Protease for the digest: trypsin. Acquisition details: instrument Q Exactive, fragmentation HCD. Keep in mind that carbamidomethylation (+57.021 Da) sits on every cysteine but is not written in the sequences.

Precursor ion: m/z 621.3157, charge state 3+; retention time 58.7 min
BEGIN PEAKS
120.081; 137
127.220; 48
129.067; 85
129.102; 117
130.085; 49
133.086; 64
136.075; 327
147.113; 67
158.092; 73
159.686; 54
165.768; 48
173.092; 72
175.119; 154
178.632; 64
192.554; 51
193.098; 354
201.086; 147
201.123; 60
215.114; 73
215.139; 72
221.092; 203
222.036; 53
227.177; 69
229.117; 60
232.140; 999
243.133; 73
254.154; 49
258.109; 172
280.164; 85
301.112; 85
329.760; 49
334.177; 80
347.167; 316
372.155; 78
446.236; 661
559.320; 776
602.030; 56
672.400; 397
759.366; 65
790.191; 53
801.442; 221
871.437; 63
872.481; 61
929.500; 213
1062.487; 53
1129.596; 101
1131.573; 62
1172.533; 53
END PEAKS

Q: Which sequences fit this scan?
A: GYIDQGVAEGAELLVDGR
Assignment confidence: very high, 99%

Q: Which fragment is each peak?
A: 175.119 -> y1, 232.140 -> y2, 347.167 -> y3, 446.236 -> y4, 559.320 -> y5, 280.164 -> y5++, 672.400 -> y6, 801.442 -> y7, 872.481 -> y8, 929.500 -> y9, 1129.596 -> y11, 221.092 -> b2, 334.177 -> b3, 158.092 -> y1-NH3, 215.114 -> y2-NH3, 1172.533 -> b12-H2O, 193.098 -> a2, 129.067 -> internal GA, 173.092 -> internal AE-CO, 201.086 -> internal AE, 201.123 -> internal ID-CO, 215.139 -> internal EL-CO, 227.177 -> internal LL, 229.117 -> internal ID, 243.133 -> internal EL, 258.109 -> internal AEG, 301.112 -> internal DQG, 136.075 -> Imm-Y

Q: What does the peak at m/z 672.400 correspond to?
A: That's y6 at m/z 672.400, in other words the last 6 residues (LLVDGR), charge 1+.